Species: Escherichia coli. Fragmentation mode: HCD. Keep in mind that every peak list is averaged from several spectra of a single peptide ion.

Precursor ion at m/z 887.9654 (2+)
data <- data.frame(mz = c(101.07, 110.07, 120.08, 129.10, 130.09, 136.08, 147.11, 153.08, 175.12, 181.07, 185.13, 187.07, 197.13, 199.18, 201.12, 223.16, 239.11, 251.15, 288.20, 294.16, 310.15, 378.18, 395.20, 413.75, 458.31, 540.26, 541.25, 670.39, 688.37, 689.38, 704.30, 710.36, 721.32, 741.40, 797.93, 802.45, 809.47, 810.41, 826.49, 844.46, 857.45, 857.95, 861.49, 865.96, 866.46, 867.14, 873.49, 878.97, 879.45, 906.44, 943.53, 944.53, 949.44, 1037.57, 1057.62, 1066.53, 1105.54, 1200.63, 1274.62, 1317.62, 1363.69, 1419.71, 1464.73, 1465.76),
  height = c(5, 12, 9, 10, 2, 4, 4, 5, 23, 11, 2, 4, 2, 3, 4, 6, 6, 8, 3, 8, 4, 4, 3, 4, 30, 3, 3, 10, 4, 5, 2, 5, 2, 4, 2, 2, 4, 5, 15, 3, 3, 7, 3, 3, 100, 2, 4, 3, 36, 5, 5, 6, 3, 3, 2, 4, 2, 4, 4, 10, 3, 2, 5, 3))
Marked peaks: y1 +R at 175.12 | y4 +VLA at 458.31 | y6 +PD at 670.39 | y7 +R at 826.49 | y7 2+ at 413.75 | y12 2+ at 741.40 | y13 2+ +I at 797.93 | b1 +[Carbamyl]-H at 181.07 | b2 +I at 294.16 | b3 +T at 395.20 | b7 at 949.44 | b8 +R at 1105.54 | b10 +PD at 1317.62 | y7-NH3 at 809.47 | y9-NH3 at 1037.57 | y10-NH3 at 1200.63 | y11-NH3 at 1363.69 | b4-H2O at 540.26 | a1 at 153.08 | prec-H2O 2+ at 878.97 | prec-NH3 2+ at 879.45 | internal LA at 185.13 | immonium H at 110.07 | immonium Y at 136.08
Interpretation: [Carbamyl]-HITYYLDRPDVLAR, high, 99%
Modified residues: carbamylation on the N-terminus | Molecular formula: C80H123N23O23 | Theoretical neutral mass: 1773.9162 Da | Protein match: Aminopeptidase N (pepN, P04825) | Protein positions: 127-140